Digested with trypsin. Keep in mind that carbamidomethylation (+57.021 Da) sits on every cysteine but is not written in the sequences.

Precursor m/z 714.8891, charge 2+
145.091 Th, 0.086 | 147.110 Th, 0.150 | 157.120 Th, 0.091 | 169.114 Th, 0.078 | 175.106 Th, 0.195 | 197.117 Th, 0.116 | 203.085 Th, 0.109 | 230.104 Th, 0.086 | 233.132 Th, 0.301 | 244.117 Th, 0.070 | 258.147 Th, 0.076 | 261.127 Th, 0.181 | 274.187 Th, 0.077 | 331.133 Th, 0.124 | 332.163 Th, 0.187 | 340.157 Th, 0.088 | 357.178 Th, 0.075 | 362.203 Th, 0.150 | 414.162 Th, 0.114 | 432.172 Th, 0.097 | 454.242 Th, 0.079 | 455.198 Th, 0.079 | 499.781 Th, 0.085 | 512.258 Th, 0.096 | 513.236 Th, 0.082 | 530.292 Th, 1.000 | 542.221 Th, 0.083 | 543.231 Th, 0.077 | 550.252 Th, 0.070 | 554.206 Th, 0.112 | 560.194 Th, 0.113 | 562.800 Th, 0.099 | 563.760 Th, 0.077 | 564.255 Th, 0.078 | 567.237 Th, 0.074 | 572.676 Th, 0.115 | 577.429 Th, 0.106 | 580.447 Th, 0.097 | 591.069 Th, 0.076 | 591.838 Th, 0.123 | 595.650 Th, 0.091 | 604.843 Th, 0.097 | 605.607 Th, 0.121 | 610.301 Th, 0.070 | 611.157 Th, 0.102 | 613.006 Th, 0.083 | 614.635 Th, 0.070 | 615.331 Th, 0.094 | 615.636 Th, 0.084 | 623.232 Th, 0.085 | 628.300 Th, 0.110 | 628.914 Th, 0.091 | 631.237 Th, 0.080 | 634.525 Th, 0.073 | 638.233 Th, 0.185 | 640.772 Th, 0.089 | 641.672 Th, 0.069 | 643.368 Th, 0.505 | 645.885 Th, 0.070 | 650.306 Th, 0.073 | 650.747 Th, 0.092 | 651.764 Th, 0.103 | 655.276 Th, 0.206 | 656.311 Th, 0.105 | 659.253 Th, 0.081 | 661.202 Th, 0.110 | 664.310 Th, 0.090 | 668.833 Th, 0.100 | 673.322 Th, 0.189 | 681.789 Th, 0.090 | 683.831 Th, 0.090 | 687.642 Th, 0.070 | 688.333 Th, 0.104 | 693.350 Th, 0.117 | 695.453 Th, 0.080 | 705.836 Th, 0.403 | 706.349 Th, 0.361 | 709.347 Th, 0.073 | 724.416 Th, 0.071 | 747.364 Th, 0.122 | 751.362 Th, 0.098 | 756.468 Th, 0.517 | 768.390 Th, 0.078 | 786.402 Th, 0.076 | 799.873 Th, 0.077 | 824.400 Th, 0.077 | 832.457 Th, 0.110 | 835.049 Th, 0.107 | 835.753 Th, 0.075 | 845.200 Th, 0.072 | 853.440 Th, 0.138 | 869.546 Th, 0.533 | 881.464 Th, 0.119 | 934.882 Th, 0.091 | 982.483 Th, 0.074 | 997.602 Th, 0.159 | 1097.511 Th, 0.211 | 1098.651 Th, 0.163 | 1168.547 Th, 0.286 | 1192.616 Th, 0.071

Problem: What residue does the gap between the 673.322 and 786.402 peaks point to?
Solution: Observed difference: 113.080. Matching residue: leucine or isoleucine (L/I). Residue mass: 113.084.

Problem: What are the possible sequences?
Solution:
1) SDQTQLLLPASQK: 99%

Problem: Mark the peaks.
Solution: 147.110 y1, 362.203 y3, 530.292 y5, 756.468 y7, 869.546 y8, 997.602 y9, 1098.651 y10, 432.172 b4, 673.322 b6, 786.402 b7, 258.147 y2-NH3, 414.162 b4-H2O, 542.221 b5-H2O, 768.390 b7-H2O, 881.464 b8-H2O

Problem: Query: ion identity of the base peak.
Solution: m/z 530.292, ion y5, the last 5 residues (PASQK), charge 1+.